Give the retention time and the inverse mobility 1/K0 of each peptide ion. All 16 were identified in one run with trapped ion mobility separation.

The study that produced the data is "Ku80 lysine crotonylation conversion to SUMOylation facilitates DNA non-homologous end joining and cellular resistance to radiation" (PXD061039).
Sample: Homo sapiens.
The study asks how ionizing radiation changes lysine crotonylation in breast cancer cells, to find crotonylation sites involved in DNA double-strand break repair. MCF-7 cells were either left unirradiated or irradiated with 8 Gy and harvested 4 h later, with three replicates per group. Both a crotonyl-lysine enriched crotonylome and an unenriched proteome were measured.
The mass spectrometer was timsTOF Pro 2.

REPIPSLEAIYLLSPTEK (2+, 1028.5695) RT 69.2 min; 1/K0 = 1.220
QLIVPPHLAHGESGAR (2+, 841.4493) RT 17.0 min; 1/K0 = 1.070
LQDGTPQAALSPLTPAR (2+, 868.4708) RT 38.2 min; 1/K0 = 1.095
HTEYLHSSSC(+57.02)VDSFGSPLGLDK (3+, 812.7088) RT 37.6 min; 1/K0 = 0.953
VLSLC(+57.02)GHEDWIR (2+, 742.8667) RT 38.0 min; 1/K0 = 1.065
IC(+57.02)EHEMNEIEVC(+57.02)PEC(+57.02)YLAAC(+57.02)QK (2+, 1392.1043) RT 49.2 min; 1/K0 = 1.336
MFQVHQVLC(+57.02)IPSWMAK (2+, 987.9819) RT 66.5 min; 1/K0 = 1.182
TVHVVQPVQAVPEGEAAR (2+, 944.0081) RT 22.7 min; 1/K0 = 1.180
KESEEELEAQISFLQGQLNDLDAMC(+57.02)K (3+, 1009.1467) RT 79.1 min; 1/K0 = 1.039
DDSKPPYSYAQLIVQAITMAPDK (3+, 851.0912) RT 85.1 min; 1/K0 = 0.965
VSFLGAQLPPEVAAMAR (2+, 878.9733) RT 74.9 min; 1/K0 = 1.127
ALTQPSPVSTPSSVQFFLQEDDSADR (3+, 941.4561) RT 67.1 min; 1/K0 = 1.031
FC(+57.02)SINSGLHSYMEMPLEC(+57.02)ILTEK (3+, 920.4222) RT 76.6 min; 1/K0 = 1.020
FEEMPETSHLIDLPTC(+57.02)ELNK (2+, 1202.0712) RT 57.9 min; 1/K0 = 1.287
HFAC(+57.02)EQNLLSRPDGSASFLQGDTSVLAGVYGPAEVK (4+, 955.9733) RT 67.1 min; 1/K0 = 1.140
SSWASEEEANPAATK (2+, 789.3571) RT 15.3 min; 1/K0 = 1.032